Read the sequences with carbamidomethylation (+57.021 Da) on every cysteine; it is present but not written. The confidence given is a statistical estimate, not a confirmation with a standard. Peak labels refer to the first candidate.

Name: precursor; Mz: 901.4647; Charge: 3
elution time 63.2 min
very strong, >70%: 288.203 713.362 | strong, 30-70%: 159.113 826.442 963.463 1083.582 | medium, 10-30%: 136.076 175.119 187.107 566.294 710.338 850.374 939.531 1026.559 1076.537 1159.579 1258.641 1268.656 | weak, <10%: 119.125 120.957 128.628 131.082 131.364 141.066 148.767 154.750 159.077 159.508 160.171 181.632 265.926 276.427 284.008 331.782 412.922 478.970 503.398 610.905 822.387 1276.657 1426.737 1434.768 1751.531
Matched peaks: 175.119 (y1+), 288.203 (y2+), 566.294 (y4+), 713.362 (y5+), 826.442 (y6+), 939.531 (y7+), 1026.559 (y8+), 1083.582 (y9+), 1268.656 (y11+), 1426.737 (y13+), 1258.641 (y22++), 187.107 (b2+), 850.374 (b7+), 963.463 (b8+), 1076.537 (b9+), 1276.657 (b11+), 1159.579 (b10-H2O+), 159.113 (a2+), 131.082 (internal GT-CO), 141.066 (internal GT-H2O), 159.077 (internal GT), 136.076 (immonium Y)
Likeliest peptide: SVSFYEHIITVGTGQGSLLFYDIR (99%)
Theoretical neutral mass: 2701.3752 Da | Precursor mass error: -1.1 ppm | Matched intensity: 84% | Protein match: DDB1- and CUL4-associated factor 12 (DCAF12, Q5T6F0) | Protein's organism: Homo sapiens | Observed mass: 2701.372 Da

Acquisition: The specimen is from Homo sapiens. For digestion, trypsin was used. Fragmented by HCD.